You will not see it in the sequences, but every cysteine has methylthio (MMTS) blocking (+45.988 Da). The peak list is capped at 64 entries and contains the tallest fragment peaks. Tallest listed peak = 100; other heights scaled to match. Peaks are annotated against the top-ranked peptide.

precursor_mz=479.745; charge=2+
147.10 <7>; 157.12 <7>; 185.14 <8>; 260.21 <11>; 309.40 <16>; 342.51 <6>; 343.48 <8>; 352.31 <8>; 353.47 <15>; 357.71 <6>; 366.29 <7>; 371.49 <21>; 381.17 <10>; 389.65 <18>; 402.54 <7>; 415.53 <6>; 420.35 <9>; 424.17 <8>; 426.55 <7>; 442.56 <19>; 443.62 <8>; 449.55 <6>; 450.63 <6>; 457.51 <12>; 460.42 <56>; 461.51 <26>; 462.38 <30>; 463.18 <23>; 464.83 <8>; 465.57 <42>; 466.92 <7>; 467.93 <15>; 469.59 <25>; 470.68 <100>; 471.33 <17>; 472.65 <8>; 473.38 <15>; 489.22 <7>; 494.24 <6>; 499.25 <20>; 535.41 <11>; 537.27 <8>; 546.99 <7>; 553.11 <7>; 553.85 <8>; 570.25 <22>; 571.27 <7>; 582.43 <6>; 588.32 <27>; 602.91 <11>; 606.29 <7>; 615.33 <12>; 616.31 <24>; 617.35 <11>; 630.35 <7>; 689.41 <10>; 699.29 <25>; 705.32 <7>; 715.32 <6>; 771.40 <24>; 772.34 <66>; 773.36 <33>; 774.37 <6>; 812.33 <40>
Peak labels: 470.68 -> precursor-H2O(2+), 460.42 -> y4, 812.33 -> b8, 588.32 -> y5, 699.29 -> b7, 570.25 -> b6, 499.25 -> b5, 260.21 -> y2, 689.41 -> y6, 147.10 -> y1
Peptide: (pyro)-QSATQAEIK
Confidence: confident
Modifications: cyclisation to pyroglutamate on the N-terminus | Share of listed intensity explained: 31% | Cleavages seen: 6 of 8 | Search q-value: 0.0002 | Order taken from the database: Q1-A3

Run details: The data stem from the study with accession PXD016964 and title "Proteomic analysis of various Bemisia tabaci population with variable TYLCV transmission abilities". Species of origin: Bemisia tabaci. Cleaved with trypsin. Data were collected on LTQ Orbitrap Velos. Fragment masses are of low resolution, good to about 0.5 m/z.